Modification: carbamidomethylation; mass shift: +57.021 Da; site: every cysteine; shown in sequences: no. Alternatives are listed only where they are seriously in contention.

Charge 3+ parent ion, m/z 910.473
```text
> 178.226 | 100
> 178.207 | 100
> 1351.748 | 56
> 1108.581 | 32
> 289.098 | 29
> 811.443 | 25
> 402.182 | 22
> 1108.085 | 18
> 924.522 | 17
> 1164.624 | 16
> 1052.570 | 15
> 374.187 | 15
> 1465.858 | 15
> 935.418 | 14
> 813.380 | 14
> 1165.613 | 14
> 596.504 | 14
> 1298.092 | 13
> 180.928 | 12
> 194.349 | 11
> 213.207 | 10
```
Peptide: ACGLLGYSSQDLIGQK[GG]LTQFFLR
ID confidence: 90%
Molecular formula: C122H193N33O36S
Share of listed intensity explained: 41%
Protein's organism: Homo sapiens
Precursor neutral mass: 2728.397 Da
Residues the ladder does not order: A1-G3, G6-I13, G14-K16, T18-R23
Fragment ions:
- y10, 1351.748
- y18++ isotope, 1108.581
- b3, 289.098
- y6, 811.443
- b4, 402.182
- y18++, 1108.085
- y7, 924.522
- y19++, 1164.624
- a4, 374.187

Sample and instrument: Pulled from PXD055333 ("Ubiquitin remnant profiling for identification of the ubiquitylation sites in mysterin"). The material is from Homo sapiens. Sample conditions: strain: HEK293T; material: cells; genotype: mysterin RING finger mutant (H4014N) overexpression; extract: K-ε-GG ubiquitin remnant peptide enrichment. Proteins were digested with trypsin. MS2 spectra: HCD, acquired on Orbitrap Fusion Lumos.